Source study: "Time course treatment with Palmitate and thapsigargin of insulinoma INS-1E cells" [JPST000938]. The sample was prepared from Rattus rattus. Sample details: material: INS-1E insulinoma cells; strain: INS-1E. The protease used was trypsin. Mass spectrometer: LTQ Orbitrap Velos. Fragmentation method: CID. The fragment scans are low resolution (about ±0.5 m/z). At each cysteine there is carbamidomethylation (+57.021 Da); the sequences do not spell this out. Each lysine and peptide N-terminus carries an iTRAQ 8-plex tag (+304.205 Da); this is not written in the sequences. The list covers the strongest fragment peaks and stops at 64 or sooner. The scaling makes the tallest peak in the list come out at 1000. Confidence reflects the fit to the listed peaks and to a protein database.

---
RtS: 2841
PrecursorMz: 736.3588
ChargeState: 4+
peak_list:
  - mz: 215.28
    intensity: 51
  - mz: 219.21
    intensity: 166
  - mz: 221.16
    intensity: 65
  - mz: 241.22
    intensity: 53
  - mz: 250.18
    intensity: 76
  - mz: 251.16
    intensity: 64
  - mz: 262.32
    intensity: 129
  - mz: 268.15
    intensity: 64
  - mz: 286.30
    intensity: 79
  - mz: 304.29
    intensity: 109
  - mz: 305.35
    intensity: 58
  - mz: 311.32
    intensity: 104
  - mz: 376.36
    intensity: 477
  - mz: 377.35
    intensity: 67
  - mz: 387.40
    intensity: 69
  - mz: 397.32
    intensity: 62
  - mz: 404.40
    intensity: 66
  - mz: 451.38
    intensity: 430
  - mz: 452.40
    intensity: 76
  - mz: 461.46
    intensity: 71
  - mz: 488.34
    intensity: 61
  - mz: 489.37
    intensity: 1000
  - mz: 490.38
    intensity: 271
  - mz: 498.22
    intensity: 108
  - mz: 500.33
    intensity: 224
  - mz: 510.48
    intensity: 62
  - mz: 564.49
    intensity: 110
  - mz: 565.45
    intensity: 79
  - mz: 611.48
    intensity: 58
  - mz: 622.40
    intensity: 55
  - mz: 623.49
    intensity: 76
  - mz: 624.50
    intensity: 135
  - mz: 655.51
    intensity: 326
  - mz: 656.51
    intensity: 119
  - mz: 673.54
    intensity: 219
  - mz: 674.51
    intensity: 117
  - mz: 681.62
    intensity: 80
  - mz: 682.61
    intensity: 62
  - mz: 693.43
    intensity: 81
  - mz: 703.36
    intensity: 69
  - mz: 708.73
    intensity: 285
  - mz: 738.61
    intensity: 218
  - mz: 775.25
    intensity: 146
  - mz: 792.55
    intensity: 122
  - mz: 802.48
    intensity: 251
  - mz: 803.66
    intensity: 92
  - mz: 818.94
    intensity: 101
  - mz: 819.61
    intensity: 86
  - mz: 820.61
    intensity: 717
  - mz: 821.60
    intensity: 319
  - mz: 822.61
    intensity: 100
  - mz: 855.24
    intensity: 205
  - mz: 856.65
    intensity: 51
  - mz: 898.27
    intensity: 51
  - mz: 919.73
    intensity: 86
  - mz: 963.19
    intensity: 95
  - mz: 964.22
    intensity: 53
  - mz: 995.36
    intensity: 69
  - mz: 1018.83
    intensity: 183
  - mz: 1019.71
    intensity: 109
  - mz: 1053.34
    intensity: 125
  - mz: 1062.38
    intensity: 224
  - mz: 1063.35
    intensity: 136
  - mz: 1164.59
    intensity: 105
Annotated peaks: {"624.50": "y10++", "775.25": "y13++ +VSD", "855.24": "y14++ +C", "919.73": "y15++ +E", "963.19": "y16++ +S", "1062.38": "y18++ +PT", "708.73": "y18+++", "818.94": "y21+++ +PSF", "376.36": "b1+ +A", "489.37": "b2+ +L", "673.54": "b4+ +PS", "820.61": "b5+ +F", "1018.83": "b7+ +PT", "898.27": "b14++", "655.51": "b4-H2O+", "802.48": "b5-H2O+", "738.61": "b11-H2O++", "461.46": "a2+", "792.55": "a5+", "377.35": "b1+ isotope", "490.38": "b2+ isotope", "656.51": "b4-H2O+ isotope", "674.51": "b4+ isotope", "803.66": "b5-H2O+ isotope", "821.60": "b5+ isotope"}
Proposed peptides: {"ALPSFPTSECVSDVEPDTREM(ox)VR": 0.99}
Elemental formula: C117[13C]7H200N33[15N]O44S2
Explained intensity: 62%
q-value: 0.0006
Observed mass: 2941.406 Da